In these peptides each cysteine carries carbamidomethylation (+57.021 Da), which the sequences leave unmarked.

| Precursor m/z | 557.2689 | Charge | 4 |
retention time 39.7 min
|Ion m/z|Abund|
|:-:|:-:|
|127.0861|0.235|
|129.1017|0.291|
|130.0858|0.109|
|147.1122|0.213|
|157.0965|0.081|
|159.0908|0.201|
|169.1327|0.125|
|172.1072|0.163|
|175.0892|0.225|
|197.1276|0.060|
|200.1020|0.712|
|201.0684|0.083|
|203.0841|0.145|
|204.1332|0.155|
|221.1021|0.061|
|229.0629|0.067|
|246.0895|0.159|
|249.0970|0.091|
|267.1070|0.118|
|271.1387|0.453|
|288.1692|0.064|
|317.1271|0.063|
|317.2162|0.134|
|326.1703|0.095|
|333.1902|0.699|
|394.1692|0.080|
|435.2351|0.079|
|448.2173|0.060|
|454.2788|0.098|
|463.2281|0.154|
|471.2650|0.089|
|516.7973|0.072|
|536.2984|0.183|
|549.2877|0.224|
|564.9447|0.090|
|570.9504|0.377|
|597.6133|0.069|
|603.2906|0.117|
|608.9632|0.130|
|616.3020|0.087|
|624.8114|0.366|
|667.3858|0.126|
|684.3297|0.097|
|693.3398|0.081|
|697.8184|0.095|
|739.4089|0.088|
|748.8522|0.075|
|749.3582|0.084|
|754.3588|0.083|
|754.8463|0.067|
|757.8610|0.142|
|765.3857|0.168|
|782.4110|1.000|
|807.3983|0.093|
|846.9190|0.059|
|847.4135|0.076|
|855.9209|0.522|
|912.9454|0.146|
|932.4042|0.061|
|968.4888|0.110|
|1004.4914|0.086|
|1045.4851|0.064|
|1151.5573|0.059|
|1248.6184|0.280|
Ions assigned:
- 147.1122: y1
- 204.1332: y2
- 317.2162: y3
- 454.2788: y4
- 1004.4914: y10
- 1151.5573: y11
- 1248.6184: y12
- 624.8114: y12++
- 693.3398: y13++
- 757.8610: y14++
- 807.3983: y15++
- 855.9209: y16++
- 570.9504: y16+++
- 912.9454: y17++
- 608.9632: y17+++
- 200.1020: b2
- 271.1387: b3
- 129.1017: y1-H2O
- 130.0858: y1-NH3
- 616.3020: y12-NH3++
- 748.8522: y14-H2O++
- 846.9190: y16-H2O++
- 847.4135: y16-NH3++
- 172.1072: a2
- 169.1327: PV-CO internal
- 175.0892: AM-CO internal
- 197.1276: PV internal
- 203.0841: AM internal
- 246.0895: MN internal
- 249.0970: EH-H2O internal
- 267.1070: EH internal
- 317.1271: AMN internal
- 326.1703: PVE internal
- 463.2281: PVEH internal
- 749.3582: y14-H2O++ iso1
Rank 1: [Carbamyl]-GVAMNPVEHPFGGGNHQHIGK
How sure: near certain, 99%
PTMs: carbamylation on the N-terminus
Chemical formula: C96H144N32O28S
Error: -3.8 ppm
Organism: Homo sapiens
Measured neutral mass: 2225.046 Da

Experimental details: Origin (species): Homo sapiens. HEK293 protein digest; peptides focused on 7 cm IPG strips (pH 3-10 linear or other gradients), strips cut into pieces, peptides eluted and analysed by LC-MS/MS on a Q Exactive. Recorded for this sample: run type: fraction series; strain: HEK293; material: cells; dose: 1 mg peptide; fraction: 04. The protease used was trypsin. Note that fragmentation was by HCD.